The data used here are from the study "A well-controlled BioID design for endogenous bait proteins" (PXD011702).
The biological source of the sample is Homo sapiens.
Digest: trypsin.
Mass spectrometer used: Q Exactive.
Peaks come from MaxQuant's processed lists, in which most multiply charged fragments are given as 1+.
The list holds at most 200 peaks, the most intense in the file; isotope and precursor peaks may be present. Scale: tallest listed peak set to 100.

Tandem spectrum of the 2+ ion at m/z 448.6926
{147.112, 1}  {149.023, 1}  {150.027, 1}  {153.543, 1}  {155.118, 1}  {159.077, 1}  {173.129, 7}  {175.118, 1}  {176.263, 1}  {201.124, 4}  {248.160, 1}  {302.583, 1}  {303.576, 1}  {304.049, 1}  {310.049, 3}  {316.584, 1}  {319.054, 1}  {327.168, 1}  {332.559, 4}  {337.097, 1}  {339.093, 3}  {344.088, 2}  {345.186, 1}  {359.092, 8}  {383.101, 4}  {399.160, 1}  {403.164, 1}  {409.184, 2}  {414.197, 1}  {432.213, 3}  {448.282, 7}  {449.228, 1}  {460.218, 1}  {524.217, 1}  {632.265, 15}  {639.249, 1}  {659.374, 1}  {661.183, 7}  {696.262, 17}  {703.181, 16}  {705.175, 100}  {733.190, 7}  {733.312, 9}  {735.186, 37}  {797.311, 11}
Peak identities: 175.118 -> y1 +R, 409.184 -> y3 +SM[Oxidation], 524.217 -> y4 +D, 639.249 -> y5 +D, 696.262 -> y6 +G, 797.311 -> y7 +T, 399.160 -> y7(2+), 201.124 -> b2 +VT, 460.218 -> y4-64, 632.265 -> y6-64, 733.312 -> y7-64, 173.129 -> a2
Proposed sequence: VTGDDSM[Oxidation]R
Confidence: very likely
Alternative assignments: n/a
PTMs: oxidation on M7; Chemical formula: C33H57N11O16S; Calculated monoisotopic mass: 895.3705 Da; Mass error: +0.1 ppm; Backbone bonds with an ion: 6 of 7; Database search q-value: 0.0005; Species: Homo sapiens; Precursor neutral mass: 895.371 Da